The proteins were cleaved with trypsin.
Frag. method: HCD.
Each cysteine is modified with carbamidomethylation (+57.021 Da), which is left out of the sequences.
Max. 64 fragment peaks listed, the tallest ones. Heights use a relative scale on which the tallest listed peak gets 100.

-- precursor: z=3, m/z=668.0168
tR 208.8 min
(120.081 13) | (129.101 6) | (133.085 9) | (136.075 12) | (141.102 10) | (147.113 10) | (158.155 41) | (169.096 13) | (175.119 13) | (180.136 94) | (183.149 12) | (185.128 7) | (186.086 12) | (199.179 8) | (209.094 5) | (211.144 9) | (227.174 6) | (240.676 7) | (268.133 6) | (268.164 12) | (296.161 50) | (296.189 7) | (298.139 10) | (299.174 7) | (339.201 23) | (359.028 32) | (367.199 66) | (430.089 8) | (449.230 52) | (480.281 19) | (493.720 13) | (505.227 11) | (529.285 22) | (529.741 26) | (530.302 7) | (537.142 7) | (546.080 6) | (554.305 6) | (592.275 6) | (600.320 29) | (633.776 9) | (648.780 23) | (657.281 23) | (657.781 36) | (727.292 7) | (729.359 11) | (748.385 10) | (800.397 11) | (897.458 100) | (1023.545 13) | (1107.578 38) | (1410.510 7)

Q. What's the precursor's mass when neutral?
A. Using (m/z − 1.00728) × 3, the mass is 2001.029 Da.

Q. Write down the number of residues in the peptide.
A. 19 residues.

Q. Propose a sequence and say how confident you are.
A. [Gln->pyro-Glu]-QLAALGQTEPLPAEAPWAR [99%]

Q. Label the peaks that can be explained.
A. int(PA-CO) 141.102; int(PA) 169.096; y1 175.119; int(PL-CO) 183.149; int(LA) 185.128; int(GQ) 186.086; int(PL) 211.144; a3 268.164; b3 296.161; int(PAE) 298.139; a4 339.201; b4 367.199; y8++ 449.230; b5 480.281; y4 529.285; y10++ 554.305; y5 600.320; y6 729.359; b8-H2O 748.385; y7 800.397; y8 897.458; y10 1107.578

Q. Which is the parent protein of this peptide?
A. Rho guanine nucleotide exchange factor 2 (ARHGEF2, Q92974), residues 859 to 877.

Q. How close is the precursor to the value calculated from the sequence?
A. The calculated value is m/z 668.0179, and the resulting error is -1.7 ppm.